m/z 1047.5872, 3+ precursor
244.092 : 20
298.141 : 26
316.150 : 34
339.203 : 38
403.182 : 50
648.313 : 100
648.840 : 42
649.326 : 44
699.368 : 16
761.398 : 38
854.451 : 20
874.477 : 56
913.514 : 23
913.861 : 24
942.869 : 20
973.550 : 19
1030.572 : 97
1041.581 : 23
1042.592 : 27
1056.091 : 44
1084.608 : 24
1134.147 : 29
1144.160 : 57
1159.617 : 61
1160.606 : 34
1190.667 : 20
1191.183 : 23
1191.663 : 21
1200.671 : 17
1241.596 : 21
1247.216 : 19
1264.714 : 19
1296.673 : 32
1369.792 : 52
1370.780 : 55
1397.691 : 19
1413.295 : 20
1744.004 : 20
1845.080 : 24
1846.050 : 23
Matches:
* [Acetyl]-SSVSPIQIPSRLPLLLTHEGVLLPGSTMR, probability 0.90
Formula: C140H238N38O41S; Theoretical neutral mass: 3139.7427 Da; Precursor mass error: -0.9 ppm; Matched intensity: 74%; Bond coverage: 13 of 28; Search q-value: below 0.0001; Protein: Lon protease homolog 2, peroxisomal (LONP2, Q86WA8); Taxon: Homo sapiens; Precursor neutral mass: 3139.740 Da
Fragment matches:
b_3-H2O: 298.141
b_3: 316.150
internal-PIQ: 339.203
b_4: 403.182
y_6: 648.313
y_12²⁺: 648.840
y_13²⁺: 699.368
y_7: 761.398
b_8: 854.451
y_8: 874.477
y_9: 973.550
y_10: 1030.572
p-H2O³⁺: 1041.581
b_19²⁺: 1056.091
b_20²⁺: 1084.608
b_21²⁺: 1134.147
y_21²⁺: 1144.160
y_11: 1159.617
b_22²⁺: 1190.667
y_22²⁺: 1200.671
b_23²⁺: 1247.216
y_23²⁺: 1264.714
y_12: 1296.673
y_25²⁺: 1369.792
y_26²⁺: 1413.295
b_16: 1744.004
b_17: 1845.080

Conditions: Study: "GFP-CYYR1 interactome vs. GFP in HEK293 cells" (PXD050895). The sample analysed here came from Homo sapiens. The digestion used trypsin. Fragmentation: HCD; instrument: Q Exactive HF-X.